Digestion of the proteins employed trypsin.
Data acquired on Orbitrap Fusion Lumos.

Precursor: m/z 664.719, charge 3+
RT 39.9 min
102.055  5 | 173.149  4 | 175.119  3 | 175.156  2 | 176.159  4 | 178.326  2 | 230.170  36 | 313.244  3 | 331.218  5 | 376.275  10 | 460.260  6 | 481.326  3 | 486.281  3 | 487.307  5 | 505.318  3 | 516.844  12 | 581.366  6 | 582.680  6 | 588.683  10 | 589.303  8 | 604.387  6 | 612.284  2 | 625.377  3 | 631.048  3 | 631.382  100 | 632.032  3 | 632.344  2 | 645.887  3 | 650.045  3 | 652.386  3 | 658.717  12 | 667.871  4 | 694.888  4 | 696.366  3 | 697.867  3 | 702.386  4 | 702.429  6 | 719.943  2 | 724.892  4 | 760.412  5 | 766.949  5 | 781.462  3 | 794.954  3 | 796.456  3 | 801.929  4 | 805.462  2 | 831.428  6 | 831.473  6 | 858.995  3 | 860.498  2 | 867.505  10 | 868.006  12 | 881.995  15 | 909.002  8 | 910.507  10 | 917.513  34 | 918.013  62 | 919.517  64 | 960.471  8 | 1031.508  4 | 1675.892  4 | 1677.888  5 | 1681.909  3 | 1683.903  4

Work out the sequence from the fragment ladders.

Precursor m/z 664.719, charge 3+, neutral mass 1991.135 Da.

b series, N-terminal end first, starting from the mass of a proton (1.007):
b1 331.218: +330.211 = T with the terminal +229.16
b2 460.260: +129.042 = E
b3 589.303: +129.043 = E
b4 702.386: +113.083 = L/I
b5 831.428: +129.042 = E
b6 960.471: +129.043 = E
b7 1031.508: +71.037 = A
Last b ion to MH+ minus water: 942.62 = an unassigned stretch

Sequence with mass gaps: (tmt)-TEELEEA<942.62>. Leu and Ile weigh the same, so both are written L.

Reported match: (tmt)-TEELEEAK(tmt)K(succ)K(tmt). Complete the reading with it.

K(tmt)K(succ)K(tmt) weighs 942.627, for the gap of 942.62.
The peptide's calculated mass is 1991.140 Da.

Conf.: fairly confident, 90%
Peak assignments: 102.055 (immonium E), 230.170 (tag ion), 331.218 (b1), 376.275 (y1), 460.260 (b2), 481.326 (y3++), 516.844 (y4++), 581.366 (y5++), 589.303 (b3), 604.387 (y2), 645.887 (y6++), 658.717 (parent-H2O+++), 694.888 (b8++), 702.386 (b4), 702.429 (y7++), 766.949 (y8++), 831.428 (b5), 831.473 (y9++), 960.471 (b6), 1031.508 (b7)